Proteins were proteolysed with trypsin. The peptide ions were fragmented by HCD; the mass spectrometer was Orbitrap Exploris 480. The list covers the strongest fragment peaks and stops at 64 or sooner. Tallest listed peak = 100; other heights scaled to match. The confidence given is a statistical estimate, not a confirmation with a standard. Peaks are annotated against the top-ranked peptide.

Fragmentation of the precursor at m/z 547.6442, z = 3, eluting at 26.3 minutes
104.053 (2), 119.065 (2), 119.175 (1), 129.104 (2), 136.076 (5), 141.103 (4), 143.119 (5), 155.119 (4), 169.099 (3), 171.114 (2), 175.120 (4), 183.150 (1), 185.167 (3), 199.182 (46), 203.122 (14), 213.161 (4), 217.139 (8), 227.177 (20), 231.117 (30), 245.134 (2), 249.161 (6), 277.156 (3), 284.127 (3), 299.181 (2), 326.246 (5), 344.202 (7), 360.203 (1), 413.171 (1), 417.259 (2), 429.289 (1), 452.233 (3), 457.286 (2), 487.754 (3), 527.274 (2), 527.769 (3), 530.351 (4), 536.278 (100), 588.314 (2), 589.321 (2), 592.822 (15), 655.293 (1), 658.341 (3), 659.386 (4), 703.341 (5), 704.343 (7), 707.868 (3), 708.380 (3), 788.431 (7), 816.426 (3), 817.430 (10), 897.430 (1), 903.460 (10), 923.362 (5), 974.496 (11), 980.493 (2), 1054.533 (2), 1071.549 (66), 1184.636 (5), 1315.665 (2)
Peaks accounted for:
* 104.053 = M immonium
* 141.103 = int(PA-CO)
* 169.099 = int(PA)
* 175.120 = y1
* 185.167 = int(IV-CO)
* 199.182 = a2
* 203.122 = int(VM-CO)
* 213.161 = int(IV)
* 217.139 = int(MI-CO)
* 227.177 = b2
* 231.117 = int(VM)
* 245.134 = int(MI)
* 284.127 = int(PAD)
* 326.246 = b3
* 344.202 = int(IVM)
* 413.171 = int(PADE)
* 417.259 = y3
* 429.289 = a4
* 452.233 = y7 2+
* 457.286 = b4
* 487.754 = y8 2+
* 527.274 = y9-H2O 2+
* 527.769 = y9-NH3 2+
* 536.278 = y9 2+
* 592.822 = y10 2+
* 655.293 = int(PADEEL)
* 658.341 = y11 2+
* 659.386 = y5
* 788.431 = y6
* 903.460 = y7
* 974.496 = y8
* 1071.549 = y9
* 1184.636 = y10
* 1315.665 = y11
Top candidate: IIVMIPADEELNKR (0.99)
Formula: C72H125N19O22S
Monoisotopic mass: 1639.8967 Da
Matched intensity: 83%
Bonds covered: 10 of 13
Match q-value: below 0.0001
Observed mass: 1639.911 Da
Order not shown by the fragments: E10-L11, N12-K13
Probable second peptide in the scan: LYIDLDNAR (2+), giving b2 277.156, y3 360.203, y5 588.314, y6 703.341, y7 816.426